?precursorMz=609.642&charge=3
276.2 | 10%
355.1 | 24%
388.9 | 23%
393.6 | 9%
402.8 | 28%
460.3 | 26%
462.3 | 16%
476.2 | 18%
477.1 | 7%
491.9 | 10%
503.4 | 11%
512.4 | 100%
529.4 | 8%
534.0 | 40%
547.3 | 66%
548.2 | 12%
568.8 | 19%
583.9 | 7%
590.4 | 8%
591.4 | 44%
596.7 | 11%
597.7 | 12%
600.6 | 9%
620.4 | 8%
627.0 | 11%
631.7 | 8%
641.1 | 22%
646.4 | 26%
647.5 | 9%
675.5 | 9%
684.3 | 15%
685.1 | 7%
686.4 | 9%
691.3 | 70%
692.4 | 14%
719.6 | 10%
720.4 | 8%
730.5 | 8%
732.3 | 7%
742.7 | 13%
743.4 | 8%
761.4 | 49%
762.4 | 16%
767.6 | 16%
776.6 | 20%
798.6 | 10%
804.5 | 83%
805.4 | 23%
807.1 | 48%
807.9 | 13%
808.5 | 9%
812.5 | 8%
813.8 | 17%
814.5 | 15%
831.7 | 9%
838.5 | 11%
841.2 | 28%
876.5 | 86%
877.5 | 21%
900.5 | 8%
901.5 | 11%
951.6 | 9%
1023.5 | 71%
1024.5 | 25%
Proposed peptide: FKDTGAAIFDDVSAIEK
How sure: very strong
Modifications: none | Backbone bonds with an ion: 9 of 16 | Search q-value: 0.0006 | Protein's organism: Butyrivibrio fibrisolvens | Neutral mass: 1825.904 Da
Labelled peaks:
y2 or b2: 276.2
b8++: 402.8
y4: 460.3
b9++: 476.2
y9++: 512.4
y5-H2O: 529.4
b10++: 534.0
y5: 547.3
y5 M+1: 548.2
y10++: 568.8
b11++: 591.4
b6: 620.4
b12++: 641.1
y6: 646.4
y6 M+1: 647.5
b13-H2O++: 675.5
b13++: 684.3
b7: 691.3
b7 M+1: 692.4
y7: 761.4
y7 M+1: 762.4
b15-H2O++ or y15-H2O++: 767.6
y15++ or b15++: 776.6
b8: 804.5
b8 M+1: 805.4
b16++: 841.2
y8: 876.5
y8 M+1: 877.5
b9: 951.6
y9: 1023.5
y9 M+1: 1024.5

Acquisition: The sample: medium: YCFA medium. The peptides result from digestion with trypsin. Acquired with CID fragmentation. Fragment m/z values are accurate only to about 0.5.